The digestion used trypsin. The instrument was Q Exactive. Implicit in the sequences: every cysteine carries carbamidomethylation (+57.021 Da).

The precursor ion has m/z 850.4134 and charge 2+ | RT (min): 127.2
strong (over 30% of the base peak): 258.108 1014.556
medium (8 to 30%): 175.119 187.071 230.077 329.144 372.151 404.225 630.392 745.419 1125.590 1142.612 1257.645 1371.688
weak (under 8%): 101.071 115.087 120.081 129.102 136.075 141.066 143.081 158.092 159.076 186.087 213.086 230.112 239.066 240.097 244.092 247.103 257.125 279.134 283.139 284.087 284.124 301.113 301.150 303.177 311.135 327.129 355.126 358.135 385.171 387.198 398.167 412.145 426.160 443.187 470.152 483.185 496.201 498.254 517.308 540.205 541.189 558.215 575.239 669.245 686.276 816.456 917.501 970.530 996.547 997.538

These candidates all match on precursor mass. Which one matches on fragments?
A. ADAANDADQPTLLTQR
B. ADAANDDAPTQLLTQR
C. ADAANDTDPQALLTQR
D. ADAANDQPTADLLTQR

It is D, ADAANDQPTADLLTQR.

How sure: 0.99
Ion assignments: 1014.556 = y9, 258.108 = b3, 630.392 = y5, 404.225 = y3, 187.071 = b2, 175.119 = y1, 1142.612 = y10, 1257.645 = y11, 745.419 = y6, 1371.688 = y12, 1125.590 = y10-NH3, 329.144 = b4, 372.151 = int. DAAN, 230.077 = int. ND, 517.308 = y4, 303.177 = y2, 558.215 = b6, 917.501 = y8, 301.113 = int. AND, 541.189 = b6-NH3, 816.456 = y7, 186.087 = int. AN, 143.081 = int. AA, 358.135 = int. NDQ, 426.160 = b5-NH3, 101.071 = Q immonium, 257.125 = int. AAN, 669.245 = b7-NH3, 159.076 = a2, 443.187 = b5, 301.150 = a4, 230.112 = a3, 385.171 = int. PTAD, 996.547 = y9-H2O, 115.087 = int. AA-CO, 997.538 = y9-NH3, 540.205 = b6-H2O, 244.092 = int. DQ, 240.097 = b3-H2O, 498.254 = int. PTADL, 311.135 = b4-H2O, 387.198 = y3-NH3, 686.276 = b7, 158.092 = y1-NH3